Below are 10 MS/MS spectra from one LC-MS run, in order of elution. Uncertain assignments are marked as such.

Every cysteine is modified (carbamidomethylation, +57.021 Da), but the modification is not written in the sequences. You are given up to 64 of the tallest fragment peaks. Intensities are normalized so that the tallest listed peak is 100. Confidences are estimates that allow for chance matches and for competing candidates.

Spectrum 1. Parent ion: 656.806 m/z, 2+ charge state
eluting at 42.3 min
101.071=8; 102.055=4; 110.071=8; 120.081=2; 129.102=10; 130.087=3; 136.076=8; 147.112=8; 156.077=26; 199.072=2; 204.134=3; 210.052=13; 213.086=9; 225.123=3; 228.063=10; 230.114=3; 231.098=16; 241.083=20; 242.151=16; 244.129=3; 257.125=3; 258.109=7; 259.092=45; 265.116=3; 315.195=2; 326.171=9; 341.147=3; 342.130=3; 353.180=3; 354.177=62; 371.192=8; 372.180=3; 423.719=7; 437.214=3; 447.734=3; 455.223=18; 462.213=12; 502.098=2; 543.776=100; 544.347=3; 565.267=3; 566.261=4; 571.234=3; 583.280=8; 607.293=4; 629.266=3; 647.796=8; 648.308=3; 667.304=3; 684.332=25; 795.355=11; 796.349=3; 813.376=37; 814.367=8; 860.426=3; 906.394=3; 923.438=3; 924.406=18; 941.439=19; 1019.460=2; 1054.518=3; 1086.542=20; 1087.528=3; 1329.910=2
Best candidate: EEIQETQTPTH
Confidence in the match: 0.99
Also possible: -
Mods: none | Monoisotopic mass: 1311.5943 Da
Fragment ions:
101.071=8 = immonium Q; 102.055=4 = a1; 110.071=8 = immonium H; 120.081=2 = unassigned; 129.102=10 = unassigned; 130.087=3 = unassigned; 136.076=8 = unassigned; 147.112=8 = unassigned; 156.077=26 = y1; 199.072=2 = unassigned; 204.134=3 = unassigned; 210.052=13 = unassigned; 213.086=9 = unassigned; 225.123=3 = unassigned; 228.063=10 = unassigned; 230.114=3 = internal-TQ; 231.098=16 = a2; 241.083=20 = b2-H2O; 242.151=16 = internal-IQ; 244.129=3 = unassigned; 257.125=3 = y2; 258.109=7 = internal-QE; 259.092=45 = b2; 265.116=3 = unassigned; 315.195=2 = unassigned; 326.171=9 = unassigned; 341.147=3 = unassigned; 342.130=3 = unassigned; 353.180=3 = internal-EIQ-H2O; 354.177=62 = y3; 371.192=8 = internal-EIQ; 372.180=3 = b3; 423.719=7 = unassigned; 437.214=3 = y4-H2O; 447.734=3 = unassigned; 455.223=18 = y4; 462.213=12 = y8-H2O²⁺; 502.098=2 = unassigned; 543.776=100 = unassigned; 544.347=3 = unassigned; 565.267=3 = y5-H2O; 566.261=4 = y5-NH3; 571.234=3 = unassigned; 583.280=8 = y5; 607.293=4 = unassigned; 629.266=3 = unassigned; 647.796=8 = precursor-H2O²⁺; 648.308=3 = unassigned; 667.304=3 = y6-NH3; 684.332=25 = y6; 795.355=11 = y7-H2O; 796.349=3 = y7-NH3; 813.376=37 = y7; 814.367=8 = unassigned; 860.426=3 = unassigned; 906.394=3 = unassigned; 923.438=3 = unassigned; 924.406=18 = y8-NH3; 941.439=19 = y8; 1019.460=2 = unassigned; 1054.518=3 = y9; 1086.542=20 = unassigned; 1087.528=3 = unassigned; 1329.910=2 = unassigned

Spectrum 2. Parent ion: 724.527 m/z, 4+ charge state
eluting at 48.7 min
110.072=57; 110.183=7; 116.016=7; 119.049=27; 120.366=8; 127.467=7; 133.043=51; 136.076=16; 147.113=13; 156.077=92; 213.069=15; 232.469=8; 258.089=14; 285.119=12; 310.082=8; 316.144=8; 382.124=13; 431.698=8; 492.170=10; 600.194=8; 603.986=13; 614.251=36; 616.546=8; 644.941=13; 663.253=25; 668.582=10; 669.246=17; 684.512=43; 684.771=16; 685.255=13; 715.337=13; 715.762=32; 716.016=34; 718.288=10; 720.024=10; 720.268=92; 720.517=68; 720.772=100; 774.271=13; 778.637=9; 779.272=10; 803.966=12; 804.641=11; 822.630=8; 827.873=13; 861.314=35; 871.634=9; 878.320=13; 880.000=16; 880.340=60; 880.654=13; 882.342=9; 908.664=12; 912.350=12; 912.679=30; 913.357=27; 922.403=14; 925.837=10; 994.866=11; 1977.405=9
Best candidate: CPNNMQYHECRSPCADTCSNQEH
Confidence in the match: 0.90
Also possible: -
Mods: only the fixed ones | Monoisotopic mass: 2894.0684 Da
Fragment ions:
110.072=57 = immonium H; 110.183=7 = unassigned; 116.016=7 = unassigned; 119.049=27 = unassigned; 120.366=8 = unassigned; 127.467=7 = unassigned; 133.043=51 = a1; 136.076=16 = immonium Y; 147.113=13 = unassigned; 156.077=92 = y1; 213.069=15 = unassigned; 232.469=8 = unassigned; 258.089=14 = b2; 285.119=12 = y2; 310.082=8 = unassigned; 316.144=8 = unassigned; 382.124=13 = unassigned; 431.698=8 = unassigned; 492.170=10 = unassigned; 600.194=8 = b5-NH3; 603.986=13 = unassigned; 614.251=36 = y5; 616.546=8 = unassigned; 644.941=13 = unassigned; 663.253=25 = y16³⁺; 668.582=10 = unassigned; 669.246=17 = unassigned; 684.512=43 = y22⁴⁺; 684.771=16 = unassigned; 685.255=13 = unassigned; 715.337=13 = unassigned; 715.762=32 = unassigned; 716.016=34 = unassigned; 718.288=10 = unassigned; 720.024=10 = precursor-H2O⁴⁺; 720.268=92 = precursor-NH3⁴⁺; 720.517=68 = precursor-NH3⁴⁺ 13C; 720.772=100 = precursor-NH3⁴⁺ 13C2; 774.271=13 = y6; 778.637=9 = unassigned; 779.272=10 = unassigned; 803.966=12 = y19³⁺; 804.641=11 = unassigned; 822.630=8 = unassigned; 827.873=13 = unassigned; 861.314=35 = y14²⁺; 871.634=9 = unassigned; 878.320=13 = unassigned; 880.000=16 = y21³⁺; 880.340=60 = unassigned; 880.654=13 = unassigned; 882.342=9 = unassigned; 908.664=12 = unassigned; 912.350=12 = y22³⁺; 912.679=30 = y22³⁺ 13C; 913.357=27 = unassigned; 922.403=14 = unassigned; 925.837=10 = y15²⁺; 994.866=11 = unassigned; 1977.405=9 = unassigned

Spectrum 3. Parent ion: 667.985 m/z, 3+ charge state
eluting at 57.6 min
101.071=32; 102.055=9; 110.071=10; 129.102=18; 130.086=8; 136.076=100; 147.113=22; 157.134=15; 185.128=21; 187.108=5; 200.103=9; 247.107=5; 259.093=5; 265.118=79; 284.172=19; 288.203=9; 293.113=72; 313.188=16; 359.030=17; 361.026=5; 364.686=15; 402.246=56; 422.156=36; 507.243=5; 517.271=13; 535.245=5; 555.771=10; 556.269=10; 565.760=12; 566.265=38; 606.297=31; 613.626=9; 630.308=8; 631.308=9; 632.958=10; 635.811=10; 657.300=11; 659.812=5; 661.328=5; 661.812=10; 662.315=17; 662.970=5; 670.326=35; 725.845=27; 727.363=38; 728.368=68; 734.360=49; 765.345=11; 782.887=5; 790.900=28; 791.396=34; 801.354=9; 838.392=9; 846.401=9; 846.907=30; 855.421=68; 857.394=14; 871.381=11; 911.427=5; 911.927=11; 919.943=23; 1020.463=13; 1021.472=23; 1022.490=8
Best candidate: YEELQQTAGRHGDDLRN
Confidence in the match: 0.99
Also possible: -
Mods: none | Monoisotopic mass: 2000.9300 Da
Fragment ions:
101.071=32 = immonium Q; 102.055=9 = immonium E; 110.071=10 = immonium H; 129.102=18 = unassigned; 130.086=8 = unassigned; 136.076=100 = immonium Y; 147.113=22 = unassigned; 157.134=15 = unassigned; 185.128=21 = unassigned; 187.108=5 = unassigned; 200.103=9 = unassigned; 247.107=5 = unassigned; 259.093=5 = internal-EE; 265.118=79 = a2; 284.172=19 = unassigned; 288.203=9 = unassigned; 293.113=72 = b2; 313.188=16 = unassigned; 359.030=17 = unassigned; 361.026=5 = unassigned; 364.686=15 = unassigned; 402.246=56 = y3; 422.156=36 = b3; 507.243=5 = a4; 517.271=13 = y4; 535.245=5 = b4; 555.771=10 = y10²⁺; 556.269=10 = y10²⁺ 13C; 565.760=12 = unassigned; 566.265=38 = unassigned; 606.297=31 = y11²⁺; 613.626=9 = y16³⁺; 630.308=8 = unassigned; 631.308=9 = unassigned; 632.958=10 = unassigned; 635.811=10 = unassigned; 657.300=11 = unassigned; 659.812=5 = unassigned; 661.328=5 = y12-H2O²⁺; 661.812=10 = y12-NH3²⁺; 662.315=17 = unassigned; 662.970=5 = unassigned; 670.326=35 = y12²⁺; 725.845=27 = y13-NH3²⁺; 727.363=38 = unassigned; 728.368=68 = unassigned; 734.360=49 = y13²⁺; 765.345=11 = unassigned; 782.887=5 = unassigned; 790.900=28 = y14²⁺; 791.396=34 = y14²⁺ 13C; 801.354=9 = unassigned; 838.392=9 = unassigned; 846.401=9 = unassigned; 846.907=30 = y15-NH3²⁺; 855.421=68 = y15²⁺; 857.394=14 = b15²⁺; 871.381=11 = unassigned; 911.427=5 = y16-NH3²⁺; 911.927=11 = y16-NH3²⁺ 13C; 919.943=23 = y16²⁺; 1020.463=13 = b9; 1021.472=23 = unassigned; 1022.490=8 = unassigned

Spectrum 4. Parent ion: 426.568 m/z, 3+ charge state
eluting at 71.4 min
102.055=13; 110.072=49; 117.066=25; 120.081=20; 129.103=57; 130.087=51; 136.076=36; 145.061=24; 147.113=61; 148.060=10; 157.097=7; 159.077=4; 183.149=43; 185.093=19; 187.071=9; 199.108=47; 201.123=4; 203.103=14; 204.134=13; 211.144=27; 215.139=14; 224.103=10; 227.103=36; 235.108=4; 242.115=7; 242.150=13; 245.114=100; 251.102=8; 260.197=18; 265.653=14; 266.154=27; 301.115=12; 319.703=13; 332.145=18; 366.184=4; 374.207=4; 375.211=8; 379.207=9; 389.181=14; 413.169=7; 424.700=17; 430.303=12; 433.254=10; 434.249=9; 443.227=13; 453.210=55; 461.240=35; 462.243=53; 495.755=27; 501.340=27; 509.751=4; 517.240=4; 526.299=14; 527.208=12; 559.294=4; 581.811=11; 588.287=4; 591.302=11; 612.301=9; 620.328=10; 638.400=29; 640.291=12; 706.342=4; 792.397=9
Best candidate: PEGENIHAGLLK
Confidence in the match: 0.99
Also possible: -
Mods: none | Monoisotopic mass: 1276.6776 Da
Fragment ions:
102.055=13 = immonium E; 110.072=49 = immonium H; 117.066=25 = unassigned; 120.081=20 = unassigned; 129.103=57 = y1-H2O; 130.087=51 = y1-NH3; 136.076=36 = unassigned; 145.061=24 = unassigned; 147.113=61 = y1; 148.060=10 = unassigned; 157.097=7 = unassigned; 159.077=4 = unassigned; 183.149=43 = unassigned; 185.093=19 = unassigned; 187.071=9 = unassigned; 199.108=47 = a2; 201.123=4 = unassigned; 203.103=14 = unassigned; 204.134=13 = unassigned; 211.144=27 = unassigned; 215.139=14 = unassigned; 224.103=10 = unassigned; 227.103=36 = b2; 235.108=4 = unassigned; 242.115=7 = unassigned; 242.150=13 = internal-AGL; 245.114=100 = unassigned; 251.102=8 = unassigned; 260.197=18 = y2; 265.653=14 = unassigned; 266.154=27 = unassigned; 301.115=12 = internal-GEN; 319.703=13 = y6²⁺; 332.145=18 = unassigned; 366.184=4 = unassigned; 374.207=4 = unassigned; 375.211=8 = unassigned; 379.207=9 = internal-IHAG; 389.181=14 = b7²⁺; 413.169=7 = b4; 424.700=17 = b8²⁺; 430.303=12 = y4; 433.254=10 = unassigned; 434.249=9 = unassigned; 443.227=13 = unassigned; 453.210=55 = b9²⁺; 461.240=35 = unassigned; 462.243=53 = unassigned; 495.755=27 = unassigned; 501.340=27 = y5; 509.751=4 = b10²⁺; 517.240=4 = unassigned; 526.299=14 = y10²⁺; 527.208=12 = b5; 559.294=4 = unassigned; 581.811=11 = y11-H2O²⁺; 588.287=4 = unassigned; 591.302=11 = unassigned; 612.301=9 = a6; 620.328=10 = unassigned; 638.400=29 = y6; 640.291=12 = b6; 706.342=4 = unassigned; 792.397=9 = unassigned

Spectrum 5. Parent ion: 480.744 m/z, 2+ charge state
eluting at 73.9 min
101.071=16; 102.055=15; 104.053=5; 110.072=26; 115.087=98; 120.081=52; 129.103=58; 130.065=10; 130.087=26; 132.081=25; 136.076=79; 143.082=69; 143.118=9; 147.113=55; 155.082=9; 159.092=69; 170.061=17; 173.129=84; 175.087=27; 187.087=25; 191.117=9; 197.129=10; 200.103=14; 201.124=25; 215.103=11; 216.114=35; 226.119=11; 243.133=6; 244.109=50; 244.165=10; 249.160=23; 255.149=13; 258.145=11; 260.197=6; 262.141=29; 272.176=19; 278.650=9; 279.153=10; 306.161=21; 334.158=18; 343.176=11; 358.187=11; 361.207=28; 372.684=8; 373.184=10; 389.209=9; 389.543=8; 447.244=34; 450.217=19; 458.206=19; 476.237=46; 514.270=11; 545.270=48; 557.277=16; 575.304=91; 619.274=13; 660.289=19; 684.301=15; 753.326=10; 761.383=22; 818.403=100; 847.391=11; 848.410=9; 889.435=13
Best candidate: AAGWVDVDK
Confidence in the match: 0.99
Also possible: -
Mods: none | Monoisotopic mass: 959.4712 Da
Fragment ions:
101.071=16 = unassigned; 102.055=15 = unassigned; 104.053=5 = unassigned; 110.072=26 = unassigned; 115.087=98 = a2; 120.081=52 = unassigned; 129.103=58 = y1-H2O; 130.065=10 = unassigned; 130.087=26 = y1-NH3; 132.081=25 = unassigned; 136.076=79 = unassigned; 143.082=69 = b2; 143.118=9 = unassigned; 147.113=55 = y1; 155.082=9 = unassigned; 159.092=69 = immonium W; 170.061=17 = unassigned; 173.129=84 = unassigned; 175.087=27 = unassigned; 187.087=25 = unassigned; 191.117=9 = unassigned; 197.129=10 = unassigned; 200.103=14 = b3; 201.124=25 = unassigned; 215.103=11 = internal-VD; 216.114=35 = internal-GW-CO; 226.119=11 = unassigned; 243.133=6 = unassigned; 244.109=50 = internal-GW; 244.165=10 = unassigned; 249.160=23 = unassigned; 255.149=13 = unassigned; 258.145=11 = unassigned; 260.197=6 = unassigned; 262.141=29 = y2; 272.176=19 = unassigned; 278.650=9 = unassigned; 279.153=10 = y5-H2O²⁺; 306.161=21 = unassigned; 334.158=18 = unassigned; 343.176=11 = internal-GWV; 358.187=11 = unassigned; 361.207=28 = y3; 372.684=8 = y6-NH3²⁺; 373.184=10 = unassigned; 389.209=9 = unassigned; 389.543=8 = unassigned; 447.244=34 = unassigned; 450.217=19 = unassigned; 458.206=19 = internal-GWVD; 476.237=46 = y4; 514.270=11 = unassigned; 545.270=48 = unassigned; 557.277=16 = unassigned; 575.304=91 = y5; 619.274=13 = unassigned; 660.289=19 = unassigned; 684.301=15 = unassigned; 753.326=10 = unassigned; 761.383=22 = y6; 818.403=100 = y7; 847.391=11 = unassigned; 848.410=9 = unassigned; 889.435=13 = y8

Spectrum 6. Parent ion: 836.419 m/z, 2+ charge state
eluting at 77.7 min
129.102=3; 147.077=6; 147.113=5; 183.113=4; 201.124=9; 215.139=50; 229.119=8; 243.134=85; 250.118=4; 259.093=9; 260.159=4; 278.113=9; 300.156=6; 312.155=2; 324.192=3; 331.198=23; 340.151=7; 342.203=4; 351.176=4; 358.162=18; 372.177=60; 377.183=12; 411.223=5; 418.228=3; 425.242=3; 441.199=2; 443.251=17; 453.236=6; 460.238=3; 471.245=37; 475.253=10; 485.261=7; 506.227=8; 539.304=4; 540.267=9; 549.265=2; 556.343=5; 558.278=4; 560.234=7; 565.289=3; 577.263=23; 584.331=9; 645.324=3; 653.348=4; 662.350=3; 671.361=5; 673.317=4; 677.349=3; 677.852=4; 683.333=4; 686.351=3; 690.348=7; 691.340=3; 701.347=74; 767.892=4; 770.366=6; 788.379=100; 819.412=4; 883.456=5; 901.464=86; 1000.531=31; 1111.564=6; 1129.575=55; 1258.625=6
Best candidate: (carb)-EKIEEVLSPEGSPSK
Confidence in the match: 0.70
Also possible: EK(carb)IEEVLSPEGSPSK (0.20)
Positional isomers that this scan does not fully resolve.
Fragment ions (top candidate):
129.102=3 = y1-H2O; 147.077=6 = unassigned; 147.113=5 = y1; 183.113=4 = internal-LS-H2O; 201.124=9 = internal-LS; 215.139=50 = internal-IE-CO; 229.119=8 = internal-EV; 243.134=85 = internal-IE; 250.118=4 = unassigned; 259.093=9 = internal-EE; 260.159=4 = unassigned; 278.113=9 = unassigned; 300.156=6 = unassigned; 312.155=2 = unassigned; 324.192=3 = internal-EVL-H2O; 331.198=23 = y3; 340.151=7 = internal-EEV-H2O; 342.203=4 = internal-EVL; 351.176=4 = y7²⁺; 358.162=18 = internal-EEV; 372.177=60 = internal-IEE; 377.183=12 = unassigned; 411.223=5 = unassigned; 418.228=3 = y4; 425.242=3 = unassigned; 441.199=2 = unassigned; 443.251=17 = unassigned; 453.236=6 = unassigned; 460.238=3 = unassigned; 471.245=37 = internal-IEEV; 475.253=10 = y5; 485.261=7 = unassigned; 506.227=8 = unassigned; 539.304=4 = unassigned; 540.267=9 = unassigned; 549.265=2 = unassigned; 556.343=5 = unassigned; 558.278=4 = unassigned; 560.234=7 = unassigned; 565.289=3 = y11²⁺; 577.263=23 = unassigned; 584.331=9 = unassigned; 645.324=3 = unassigned; 653.348=4 = unassigned; 662.350=3 = unassigned; 671.361=5 = unassigned; 673.317=4 = unassigned; 677.349=3 = y13-H2O²⁺; 677.852=4 = y13-H2O²⁺ 13C; 683.333=4 = y7-H2O; 686.351=3 = y13²⁺; 690.348=7 = unassigned; 691.340=3 = unassigned; 701.347=74 = y7; 767.892=4 = unassigned; 770.366=6 = y8-H2O; 788.379=100 = y8; 819.412=4 = unassigned; 883.456=5 = y9-H2O; 901.464=86 = y9; 1000.531=31 = y10; 1111.564=6 = y11-H2O; 1129.575=55 = y11; 1258.625=6 = y12

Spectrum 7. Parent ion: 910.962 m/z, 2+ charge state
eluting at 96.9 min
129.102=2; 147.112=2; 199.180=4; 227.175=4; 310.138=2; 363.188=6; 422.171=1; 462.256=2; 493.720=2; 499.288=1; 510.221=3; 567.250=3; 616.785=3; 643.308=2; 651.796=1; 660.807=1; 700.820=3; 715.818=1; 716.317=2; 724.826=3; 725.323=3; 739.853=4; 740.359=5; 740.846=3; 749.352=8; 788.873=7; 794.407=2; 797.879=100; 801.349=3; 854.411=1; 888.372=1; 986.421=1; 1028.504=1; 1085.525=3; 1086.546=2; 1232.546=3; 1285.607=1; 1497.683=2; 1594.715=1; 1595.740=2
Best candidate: LLPPDAEGPHGQFVSEK
Confidence in the match: 0.99
Also possible: -
Mods: none | Monoisotopic mass: 1819.9105 Da
Fragment ions:
129.102=2 = y1-H2O; 147.112=2 = y1; 199.180=4 = a2; 227.175=4 = b2; 310.138=2 = internal-PPD; 363.188=6 = y3; 422.171=1 = unassigned; 462.256=2 = y4; 493.720=2 = unassigned; 499.288=1 = unassigned; 510.221=3 = internal-PPDAE; 567.250=3 = unassigned; 616.785=3 = unassigned; 643.308=2 = y12²⁺; 651.796=1 = unassigned; 660.807=1 = unassigned; 700.820=3 = y13²⁺; 715.818=1 = unassigned; 716.317=2 = unassigned; 724.826=3 = unassigned; 725.323=3 = unassigned; 739.853=4 = unassigned; 740.359=5 = y14-H2O²⁺; 740.846=3 = y14-NH3²⁺; 749.352=8 = y14²⁺; 788.873=7 = y15-H2O²⁺; 794.407=2 = y7; 797.879=100 = y15²⁺; 801.349=3 = unassigned; 854.411=1 = y16²⁺; 888.372=1 = unassigned; 986.421=1 = unassigned; 1028.504=1 = y9; 1085.525=3 = y10; 1086.546=2 = unassigned; 1232.546=3 = unassigned; 1285.607=1 = y12; 1497.683=2 = y14; 1594.715=1 = unassigned; 1595.740=2 = unassigned

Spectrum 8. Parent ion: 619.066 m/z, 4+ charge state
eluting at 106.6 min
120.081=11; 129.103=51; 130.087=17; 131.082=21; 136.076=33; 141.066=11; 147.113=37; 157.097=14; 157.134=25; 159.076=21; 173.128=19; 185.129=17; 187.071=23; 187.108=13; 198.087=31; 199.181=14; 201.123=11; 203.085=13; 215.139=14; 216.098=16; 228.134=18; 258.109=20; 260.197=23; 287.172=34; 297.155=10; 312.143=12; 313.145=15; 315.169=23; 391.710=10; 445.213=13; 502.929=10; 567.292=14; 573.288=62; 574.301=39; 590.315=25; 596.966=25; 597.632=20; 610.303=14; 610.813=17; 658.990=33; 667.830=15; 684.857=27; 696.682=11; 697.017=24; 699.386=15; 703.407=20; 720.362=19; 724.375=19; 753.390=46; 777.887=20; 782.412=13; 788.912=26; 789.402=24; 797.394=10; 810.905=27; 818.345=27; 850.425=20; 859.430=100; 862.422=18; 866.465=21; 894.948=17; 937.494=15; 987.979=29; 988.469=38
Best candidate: ASGVALGEAPDHSYESLRVTSAQK
Confidence in the match: 0.90
Also possible: -
Mods: none | Monoisotopic mass: 2472.2245 Da
Fragment ions:
120.081=11 = unassigned; 129.103=51 = y1-H2O; 130.087=17 = y1-NH3; 131.082=21 = a2; 136.076=33 = immonium Y; 141.066=11 = b2-H2O; 147.113=37 = y1; 157.097=14 = internal-GV; 157.134=25 = internal-AL-CO; 159.076=21 = b2; 173.128=19 = internal-SL-CO; 185.129=17 = internal-AL; 187.071=23 = internal-GE; 187.108=13 = unassigned; 198.087=31 = b3-H2O; 199.181=14 = unassigned; 201.123=11 = internal-SL; 203.085=13 = unassigned; 215.139=14 = unassigned; 216.098=16 = b3; 228.134=18 = internal-GVA; 258.109=20 = internal-GEA; 260.197=23 = unassigned; 287.172=34 = a4; 297.155=10 = b4-H2O; 312.143=12 = unassigned; 313.145=15 = unassigned; 315.169=23 = b4; 391.710=10 = unassigned; 445.213=13 = unassigned; 502.929=10 = unassigned; 567.292=14 = unassigned; 573.288=62 = y15³⁺; 574.301=39 = unassigned; 590.315=25 = unassigned; 596.966=25 = y16³⁺; 597.632=20 = unassigned; 610.303=14 = unassigned; 610.813=17 = unassigned; 658.990=33 = y18³⁺; 667.830=15 = unassigned; 684.857=27 = y12²⁺; 696.682=11 = y19³⁺; 697.017=24 = y19³⁺ 13C; 699.386=15 = unassigned; 703.407=20 = unassigned; 720.362=19 = y20³⁺; 724.375=19 = unassigned; 753.390=46 = y13²⁺; 777.887=20 = unassigned; 782.412=13 = unassigned; 788.912=26 = unassigned; 789.402=24 = unassigned; 797.394=10 = unassigned; 810.905=27 = y14²⁺; 818.345=27 = unassigned; 850.425=20 = y15-H2O²⁺; 859.430=100 = y15²⁺; 862.422=18 = unassigned; 866.465=21 = unassigned; 894.948=17 = y16²⁺; 937.494=15 = unassigned; 987.979=29 = y18²⁺; 988.469=38 = unassigned

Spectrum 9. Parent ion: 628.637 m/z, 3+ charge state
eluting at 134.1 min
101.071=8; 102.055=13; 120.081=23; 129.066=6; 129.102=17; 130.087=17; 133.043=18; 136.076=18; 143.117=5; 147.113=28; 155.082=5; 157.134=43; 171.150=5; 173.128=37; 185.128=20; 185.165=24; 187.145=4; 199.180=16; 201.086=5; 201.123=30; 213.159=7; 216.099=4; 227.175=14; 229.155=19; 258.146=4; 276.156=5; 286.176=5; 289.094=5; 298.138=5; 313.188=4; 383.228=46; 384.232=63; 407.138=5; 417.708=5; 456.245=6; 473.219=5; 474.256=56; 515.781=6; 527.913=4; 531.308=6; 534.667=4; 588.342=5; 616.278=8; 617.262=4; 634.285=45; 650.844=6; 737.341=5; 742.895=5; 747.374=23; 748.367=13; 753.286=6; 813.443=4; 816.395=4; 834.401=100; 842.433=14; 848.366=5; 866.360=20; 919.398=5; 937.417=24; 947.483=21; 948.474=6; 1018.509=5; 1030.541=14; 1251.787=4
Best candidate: AIQCYTEAISLCPTEK
Confidence in the match: 0.99
Also possible: -
Mods: only the fixed ones | Monoisotopic mass: 1882.8805 Da
Fragment ions:
101.071=8 = immonium Q; 102.055=13 = immonium E; 120.081=23 = unassigned; 129.066=6 = unassigned; 129.102=17 = y1-H2O; 130.087=17 = y1-NH3; 133.043=18 = immonium C(cam); 136.076=18 = immonium Y; 143.117=5 = unassigned; 147.113=28 = y1; 155.082=5 = unassigned; 157.134=43 = a2; 171.150=5 = unassigned; 173.128=37 = internal-IS-CO; 185.128=20 = b2; 185.165=24 = unassigned; 187.145=4 = unassigned; 199.180=16 = unassigned; 201.086=5 = internal-EA; 201.123=30 = internal-IS; 213.159=7 = unassigned; 216.099=4 = unassigned; 227.175=14 = unassigned; 229.155=19 = unassigned; 258.146=4 = y2-H2O; 276.156=5 = y2; 286.176=5 = unassigned; 289.094=5 = unassigned; 298.138=5 = unassigned; 313.188=4 = b3; 383.228=46 = unassigned; 384.232=63 = unassigned; 407.138=5 = unassigned; 417.708=5 = y7²⁺; 456.245=6 = y4-H2O; 473.219=5 = b4; 474.256=56 = y4; 515.781=6 = unassigned; 527.913=4 = unassigned; 531.308=6 = unassigned; 534.667=4 = unassigned; 588.342=5 = unassigned; 616.278=8 = y5-H2O; 617.262=4 = y5-NH3; 634.285=45 = y5; 650.844=6 = unassigned; 737.341=5 = b6; 742.895=5 = unassigned; 747.374=23 = y6; 748.367=13 = unassigned; 753.286=6 = unassigned; 813.443=4 = unassigned; 816.395=4 = y7-H2O; 834.401=100 = y7; 842.433=14 = unassigned; 848.366=5 = b7-H2O; 866.360=20 = b7; 919.398=5 = b8-H2O; 937.417=24 = b8; 947.483=21 = y8; 948.474=6 = unassigned; 1018.509=5 = y9; 1030.541=14 = unassigned; 1251.787=4 = unassigned

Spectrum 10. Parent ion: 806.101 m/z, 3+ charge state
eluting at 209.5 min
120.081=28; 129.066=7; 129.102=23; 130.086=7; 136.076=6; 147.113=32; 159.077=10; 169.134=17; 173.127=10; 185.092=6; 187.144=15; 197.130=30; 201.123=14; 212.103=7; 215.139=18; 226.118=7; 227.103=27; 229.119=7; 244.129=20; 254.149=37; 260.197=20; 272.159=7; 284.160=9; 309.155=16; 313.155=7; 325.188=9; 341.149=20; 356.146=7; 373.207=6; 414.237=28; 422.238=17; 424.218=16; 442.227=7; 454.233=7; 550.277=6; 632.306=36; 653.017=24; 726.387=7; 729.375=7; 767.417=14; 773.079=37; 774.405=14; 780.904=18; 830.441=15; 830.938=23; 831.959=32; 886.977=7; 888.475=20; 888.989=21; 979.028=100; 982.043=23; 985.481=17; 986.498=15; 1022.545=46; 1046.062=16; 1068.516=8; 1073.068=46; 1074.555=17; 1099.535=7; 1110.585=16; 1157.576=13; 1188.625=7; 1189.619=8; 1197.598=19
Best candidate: ASITSPSLVVECGGERVESVVIK
Confidence in the match: 0.90
Also possible: -
Mods: only the fixed ones | Monoisotopic mass: 2415.2679 Da
Fragment ions:
120.081=28 = unassigned; 129.066=7 = unassigned; 129.102=23 = y1-H2O; 130.086=7 = y1-NH3; 136.076=6 = unassigned; 147.113=32 = y1; 159.077=10 = b2; 169.134=17 = unassigned; 173.127=10 = unassigned; 185.092=6 = unassigned; 187.144=15 = unassigned; 197.130=30 = unassigned; 201.123=14 = unassigned; 212.103=7 = unassigned; 215.139=18 = unassigned; 226.118=7 = unassigned; 227.103=27 = unassigned; 229.119=7 = unassigned; 244.129=20 = unassigned; 254.149=37 = b3-H2O; 260.197=20 = y2; 272.159=7 = b3; 284.160=9 = unassigned; 309.155=16 = unassigned; 313.155=7 = unassigned; 325.188=9 = unassigned; 341.149=20 = unassigned; 356.146=7 = unassigned; 373.207=6 = b4; 414.237=28 = unassigned; 422.238=17 = unassigned; 424.218=16 = unassigned; 442.227=7 = b5-H2O; 454.233=7 = unassigned; 550.277=6 = unassigned; 632.306=36 = unassigned; 653.017=24 = unassigned; 726.387=7 = unassigned; 729.375=7 = unassigned; 767.417=14 = unassigned; 773.079=37 = unassigned; 774.405=14 = unassigned; 780.904=18 = y14²⁺; 830.441=15 = y15²⁺; 830.938=23 = y15²⁺ 13C; 831.959=32 = unassigned; 886.977=7 = y16²⁺; 888.475=20 = unassigned; 888.989=21 = unassigned; 979.028=100 = y18²⁺; 982.043=23 = unassigned; 985.481=17 = unassigned; 986.498=15 = unassigned; 1022.545=46 = y19²⁺; 1046.062=16 = unassigned; 1068.516=8 = unassigned; 1073.068=46 = y20²⁺; 1074.555=17 = unassigned; 1099.535=7 = unassigned; 1110.585=16 = unassigned; 1157.576=13 = unassigned; 1188.625=7 = unassigned; 1189.619=8 = unassigned; 1197.598=19 = unassigned

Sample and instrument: Species of origin: Homo sapiens. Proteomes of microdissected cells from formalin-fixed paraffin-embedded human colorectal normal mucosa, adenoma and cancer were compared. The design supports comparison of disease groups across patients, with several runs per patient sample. Conditions of this sample: material: colorectal tissue, microdissected cells (FFPE); clinical group: adenoma. Ion dissociation was performed by HCD.